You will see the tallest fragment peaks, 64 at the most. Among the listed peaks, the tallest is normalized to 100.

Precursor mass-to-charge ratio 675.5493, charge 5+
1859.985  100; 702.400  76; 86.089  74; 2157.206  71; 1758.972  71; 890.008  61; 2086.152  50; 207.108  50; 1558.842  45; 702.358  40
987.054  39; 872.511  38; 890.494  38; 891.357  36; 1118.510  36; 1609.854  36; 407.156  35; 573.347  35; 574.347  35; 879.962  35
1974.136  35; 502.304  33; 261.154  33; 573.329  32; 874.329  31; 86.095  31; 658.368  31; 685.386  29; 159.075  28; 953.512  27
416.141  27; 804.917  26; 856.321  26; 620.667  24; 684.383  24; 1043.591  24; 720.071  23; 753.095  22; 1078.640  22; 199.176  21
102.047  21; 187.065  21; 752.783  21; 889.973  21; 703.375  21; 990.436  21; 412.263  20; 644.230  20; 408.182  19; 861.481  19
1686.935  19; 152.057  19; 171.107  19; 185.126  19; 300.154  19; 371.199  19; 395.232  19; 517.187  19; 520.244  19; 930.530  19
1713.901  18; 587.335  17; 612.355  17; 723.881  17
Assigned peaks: 412.263 y(3), 612.355 y(5), 953.512 y(8), 723.881 y(12)²⁺, 879.962 y(15)²⁺, 1859.985 y(16), 620.667 y(16)³⁺, 987.054 y(17)²⁺, 658.368 y(17)³⁺, 2086.152 y(18), 1043.591 y(18)²⁺, 2157.206 y(19), 416.141 b(4), 517.187 b(5), 891.357 b(9), 371.199 y(6)-H2O²⁺, 644.230 b(7)-NH3, 874.329 b(9)-NH3, 159.075 a(2), 86.095 immonium L/I
Peptide candidates:
  DANDTGSTEVQVALLTAQIN(deam)HLQGHFAEHKK: 45%
  DANDTGSTEVQVALLTAQINHLQ(deam)GHFAEHKK: 25%
  DANDTGSTEVQVALLTAQ(deam)INHLQGHFAEHKK: 15%
  another sequence or form: 15%
The fragments leave the site open.
Protein match: Small ribosomal subunit protein uS15 (rpsO, Q8X9M2); Observed mass: 3372.710 Da

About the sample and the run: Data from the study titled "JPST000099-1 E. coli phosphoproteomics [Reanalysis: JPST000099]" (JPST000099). Species of origin: Escherichia coli. Digestion enzyme: trypsin. The instrument in this experiment was TripleTOF 5600.